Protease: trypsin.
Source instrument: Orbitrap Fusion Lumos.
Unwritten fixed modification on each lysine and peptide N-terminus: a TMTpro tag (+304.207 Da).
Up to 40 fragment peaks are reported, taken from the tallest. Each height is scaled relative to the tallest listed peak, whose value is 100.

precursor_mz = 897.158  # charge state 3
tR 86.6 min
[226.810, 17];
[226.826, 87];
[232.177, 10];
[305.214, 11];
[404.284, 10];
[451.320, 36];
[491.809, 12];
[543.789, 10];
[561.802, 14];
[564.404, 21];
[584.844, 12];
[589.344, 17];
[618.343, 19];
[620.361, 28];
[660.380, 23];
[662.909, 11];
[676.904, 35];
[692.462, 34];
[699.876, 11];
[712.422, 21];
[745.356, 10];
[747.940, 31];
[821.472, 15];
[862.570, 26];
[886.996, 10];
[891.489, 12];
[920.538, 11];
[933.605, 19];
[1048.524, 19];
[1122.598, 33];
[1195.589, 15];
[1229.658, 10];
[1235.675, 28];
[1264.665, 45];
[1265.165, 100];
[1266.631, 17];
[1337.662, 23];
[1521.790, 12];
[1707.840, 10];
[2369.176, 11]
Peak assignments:
  676.904 b8++
  747.940 b10++
  620.361 b7++
  1337.662 y12+
  660.380 y6+
  712.422 b9++
  1048.524 y9+
  1266.631 y11+
  589.344 y5+
  821.472 b11++
  1195.589 y10+
  1521.790 y14+
  584.844 b6++
  491.809 b4++
  891.489 precursor-NH3+++
  305.214 tag ion
  1707.840 y16+
  1229.658 b18++
  886.996 b12++
Peptide call: GTSKGEAIAAFMQEAPFIGR
Estimated probability: 0.99
Mods: only the fixed ones
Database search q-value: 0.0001
Order not shown by the fragments: G1-K4, G5-E6, Q13-E14, P16-I18, G19-R20
Further peaks fit a co-eluting peptide: VVTSTQSDIYSATVAGIGALK, charge 3, m/z 897.18; its peaks: y1+ 451.320, y2+ 564.404, y4+ 692.462, y6+ 862.570, b6+ 920.538, y7+ 933.605, b8+ 1122.598, b9+ 1235.675